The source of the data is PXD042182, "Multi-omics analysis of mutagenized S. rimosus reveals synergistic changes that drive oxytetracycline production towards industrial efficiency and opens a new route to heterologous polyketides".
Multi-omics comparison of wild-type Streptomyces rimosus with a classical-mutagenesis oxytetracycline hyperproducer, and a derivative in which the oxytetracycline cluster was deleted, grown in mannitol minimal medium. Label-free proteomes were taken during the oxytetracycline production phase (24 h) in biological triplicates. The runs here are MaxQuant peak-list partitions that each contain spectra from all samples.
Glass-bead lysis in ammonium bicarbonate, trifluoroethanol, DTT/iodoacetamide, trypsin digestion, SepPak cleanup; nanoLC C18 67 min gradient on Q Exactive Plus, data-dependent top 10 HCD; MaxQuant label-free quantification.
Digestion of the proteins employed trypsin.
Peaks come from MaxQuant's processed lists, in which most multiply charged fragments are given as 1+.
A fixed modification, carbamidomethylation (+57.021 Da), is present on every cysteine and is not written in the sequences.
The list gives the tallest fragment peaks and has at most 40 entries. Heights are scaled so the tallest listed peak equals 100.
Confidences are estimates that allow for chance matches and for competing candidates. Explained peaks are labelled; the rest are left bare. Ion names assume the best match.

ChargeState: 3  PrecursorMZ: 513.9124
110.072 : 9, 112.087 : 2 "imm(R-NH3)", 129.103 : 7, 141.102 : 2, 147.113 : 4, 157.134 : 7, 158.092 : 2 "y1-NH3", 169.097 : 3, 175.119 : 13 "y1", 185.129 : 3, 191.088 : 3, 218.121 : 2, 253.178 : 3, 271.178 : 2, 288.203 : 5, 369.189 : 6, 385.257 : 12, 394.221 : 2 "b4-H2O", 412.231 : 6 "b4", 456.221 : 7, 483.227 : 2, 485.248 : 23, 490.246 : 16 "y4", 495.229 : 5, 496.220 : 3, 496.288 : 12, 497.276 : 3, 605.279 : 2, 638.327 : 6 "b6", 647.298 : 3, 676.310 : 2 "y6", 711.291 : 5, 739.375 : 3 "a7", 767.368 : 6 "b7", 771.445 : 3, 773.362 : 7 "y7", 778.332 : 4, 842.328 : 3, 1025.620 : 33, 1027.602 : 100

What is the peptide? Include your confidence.
RAPSPEEPADPMSR, 99%